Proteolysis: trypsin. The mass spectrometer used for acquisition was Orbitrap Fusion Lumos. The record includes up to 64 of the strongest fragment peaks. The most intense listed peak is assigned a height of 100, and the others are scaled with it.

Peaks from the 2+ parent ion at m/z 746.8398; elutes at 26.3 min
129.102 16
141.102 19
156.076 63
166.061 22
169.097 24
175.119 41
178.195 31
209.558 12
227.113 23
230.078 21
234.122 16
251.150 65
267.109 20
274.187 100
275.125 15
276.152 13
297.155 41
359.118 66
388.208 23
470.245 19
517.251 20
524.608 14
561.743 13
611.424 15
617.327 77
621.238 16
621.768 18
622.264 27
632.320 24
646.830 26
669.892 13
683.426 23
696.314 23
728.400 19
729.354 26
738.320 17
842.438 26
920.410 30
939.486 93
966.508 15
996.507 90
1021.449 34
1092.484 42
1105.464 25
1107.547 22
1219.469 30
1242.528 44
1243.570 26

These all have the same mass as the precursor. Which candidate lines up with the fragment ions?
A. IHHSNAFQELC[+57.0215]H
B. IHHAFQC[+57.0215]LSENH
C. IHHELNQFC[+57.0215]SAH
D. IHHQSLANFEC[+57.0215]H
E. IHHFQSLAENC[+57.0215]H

The peptide is IHHELNQFC[+57.0215]SAH (C). Looking at matched b and y ions, we get 6 for A, 6 for B, 9 for C, 6 for D and 6 for E.

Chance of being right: 99%
Assignments: y1 = 156.076 | y2 = 227.113 | y5 = 621.238 | y9 = 1105.464 | y10 = 1242.528 | y10++ = 621.768 | b2 = 251.150 | b3 = 388.208 | b4 = 517.251 | precursor-NH3++ = 738.320 | y10++ isotope = 622.264